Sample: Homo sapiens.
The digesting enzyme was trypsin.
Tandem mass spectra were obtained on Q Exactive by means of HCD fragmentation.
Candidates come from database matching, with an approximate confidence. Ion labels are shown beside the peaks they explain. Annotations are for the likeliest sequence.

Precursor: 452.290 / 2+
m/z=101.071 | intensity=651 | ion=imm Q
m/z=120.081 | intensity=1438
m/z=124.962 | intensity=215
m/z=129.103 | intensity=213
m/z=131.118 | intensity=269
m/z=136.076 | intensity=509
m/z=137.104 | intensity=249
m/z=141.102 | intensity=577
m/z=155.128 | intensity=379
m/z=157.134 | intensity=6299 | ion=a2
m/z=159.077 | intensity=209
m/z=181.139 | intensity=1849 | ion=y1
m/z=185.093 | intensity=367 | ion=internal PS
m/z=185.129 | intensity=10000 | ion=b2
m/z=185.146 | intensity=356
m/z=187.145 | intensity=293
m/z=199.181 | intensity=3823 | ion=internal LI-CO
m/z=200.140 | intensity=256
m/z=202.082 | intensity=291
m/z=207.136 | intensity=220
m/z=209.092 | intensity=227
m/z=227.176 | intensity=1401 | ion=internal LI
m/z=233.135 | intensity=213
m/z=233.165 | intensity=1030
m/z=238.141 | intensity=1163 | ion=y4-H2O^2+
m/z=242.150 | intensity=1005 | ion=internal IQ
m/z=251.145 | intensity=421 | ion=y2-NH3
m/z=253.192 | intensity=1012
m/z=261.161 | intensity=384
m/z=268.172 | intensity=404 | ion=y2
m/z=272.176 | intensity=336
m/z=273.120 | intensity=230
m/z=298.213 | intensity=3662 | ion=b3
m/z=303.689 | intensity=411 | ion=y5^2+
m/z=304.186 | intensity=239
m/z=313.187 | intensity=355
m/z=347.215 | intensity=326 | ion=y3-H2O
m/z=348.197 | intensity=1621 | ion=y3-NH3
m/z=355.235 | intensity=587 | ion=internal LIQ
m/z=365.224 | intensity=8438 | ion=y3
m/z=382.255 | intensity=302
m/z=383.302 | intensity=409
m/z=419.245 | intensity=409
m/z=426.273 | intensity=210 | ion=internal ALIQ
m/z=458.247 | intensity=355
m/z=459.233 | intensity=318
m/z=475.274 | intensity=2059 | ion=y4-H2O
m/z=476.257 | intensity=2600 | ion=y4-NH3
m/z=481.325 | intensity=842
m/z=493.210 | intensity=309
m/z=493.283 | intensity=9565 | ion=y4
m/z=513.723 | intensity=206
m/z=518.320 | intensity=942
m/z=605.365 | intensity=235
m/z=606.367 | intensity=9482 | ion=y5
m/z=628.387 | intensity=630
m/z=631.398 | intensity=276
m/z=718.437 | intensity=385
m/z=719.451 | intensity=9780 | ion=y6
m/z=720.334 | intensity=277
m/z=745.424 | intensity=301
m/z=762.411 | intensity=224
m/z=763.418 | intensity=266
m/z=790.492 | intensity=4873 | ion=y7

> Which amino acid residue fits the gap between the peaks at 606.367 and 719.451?
The interval measures 113.084 and matches leucine or isoleucine (L/I), residue mass 113.084.

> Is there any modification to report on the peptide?
Yes. Modification list: a heavy SILAC label on R8.

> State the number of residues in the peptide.
It contains 8 residues.

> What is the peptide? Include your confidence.
  LALIQPSR(+6) | 99%

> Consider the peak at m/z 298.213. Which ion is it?
The peak at m/z 298.213 comes from b3, that is, the first 3 residues (LAL), charge 1+.

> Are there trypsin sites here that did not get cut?
No.

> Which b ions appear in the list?
b2 and b3.